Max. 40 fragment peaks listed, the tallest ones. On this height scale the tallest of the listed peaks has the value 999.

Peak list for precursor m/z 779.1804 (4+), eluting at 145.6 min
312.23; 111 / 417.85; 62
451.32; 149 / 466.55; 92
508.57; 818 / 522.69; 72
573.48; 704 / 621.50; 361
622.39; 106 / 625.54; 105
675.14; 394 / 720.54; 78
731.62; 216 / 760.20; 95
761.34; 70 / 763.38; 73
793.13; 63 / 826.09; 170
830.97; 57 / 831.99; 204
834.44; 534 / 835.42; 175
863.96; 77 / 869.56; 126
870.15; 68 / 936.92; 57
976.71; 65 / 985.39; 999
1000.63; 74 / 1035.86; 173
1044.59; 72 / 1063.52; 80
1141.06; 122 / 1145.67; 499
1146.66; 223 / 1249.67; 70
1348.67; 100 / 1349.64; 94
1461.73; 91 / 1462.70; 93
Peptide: [TMTpro]-TGQGDAPLTPPTPVDLDLDWVLGK[TMTpro]
Certainty: 90%
Next best: n/a
Modifications: a TMTpro tag on the N-terminus and a TMTpro tag on K24
Calculated mass: 3112.6942 Da
Share of listed intensity explained: 70%
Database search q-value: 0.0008
Precursor neutral mass: 3112.692 Da
Order not shown by the fragments: T1-D5, P11-L16, D17-W20
Fragment matches:
417.85,b6^2+
451.32,y1
466.55,b7^2+
508.57,y2
573.48,b9^2+ or b3-18
621.50,y3
622.39,y3 M+1
625.54,y8^2+
720.54,y4
763.38,b5
834.44,b6
835.42,b6 M+1
936.92,y14^2+
985.39,y15^2+
1035.86,y16^2+
1044.59,b8
1141.06,y18^2+
1145.67,b9
1146.66,b9 M+1
1249.67,y8

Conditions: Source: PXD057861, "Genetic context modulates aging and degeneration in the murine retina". Source species: Mus musculus. Sample details: material: retina; mixed conditions: nine mouse strains at 4, 12 and 18 months, both sexes, plus pooled carrier channel. Protease for the digest: trypsin. Precursors were fragmented using CID; instrument: Orbitrap Eclipse. Low-resolution MS/MS; allow 0.5 m/z on fragment masses.